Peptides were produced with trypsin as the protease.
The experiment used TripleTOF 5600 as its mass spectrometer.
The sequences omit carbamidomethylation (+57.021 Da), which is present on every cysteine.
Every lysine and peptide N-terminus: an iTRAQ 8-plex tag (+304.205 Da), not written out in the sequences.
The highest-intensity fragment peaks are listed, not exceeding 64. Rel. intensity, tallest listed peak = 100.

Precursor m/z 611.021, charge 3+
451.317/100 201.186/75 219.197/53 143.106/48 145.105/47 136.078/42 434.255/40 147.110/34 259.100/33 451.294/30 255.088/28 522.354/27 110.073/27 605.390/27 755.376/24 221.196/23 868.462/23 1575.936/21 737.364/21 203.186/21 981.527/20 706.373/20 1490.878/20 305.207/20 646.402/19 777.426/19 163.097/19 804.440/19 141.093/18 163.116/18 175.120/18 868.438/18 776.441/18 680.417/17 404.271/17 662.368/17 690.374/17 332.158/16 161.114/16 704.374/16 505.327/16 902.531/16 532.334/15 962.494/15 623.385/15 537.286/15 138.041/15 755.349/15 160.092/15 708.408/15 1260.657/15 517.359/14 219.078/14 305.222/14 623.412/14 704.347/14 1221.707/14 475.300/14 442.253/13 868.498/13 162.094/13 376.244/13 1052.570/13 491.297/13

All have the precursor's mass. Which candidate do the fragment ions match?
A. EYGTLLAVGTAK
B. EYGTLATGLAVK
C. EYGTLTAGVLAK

Candidate A: EYGTLLAVGTAK. Matched b and y ions per candidate: 7 for A, 4 for B and 5 for C.

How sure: firm, 99%
Ion assignments:
- 451.317: y1
- 136.078: Imm-Y
- 434.255: b1
- 522.354: y2
- 605.390: y3-H2O
- 755.376: b4
- 868.462: b5
- 737.364: b4-H2O
- 680.417: y4
- 505.327: y2-NH3
- 623.412: y3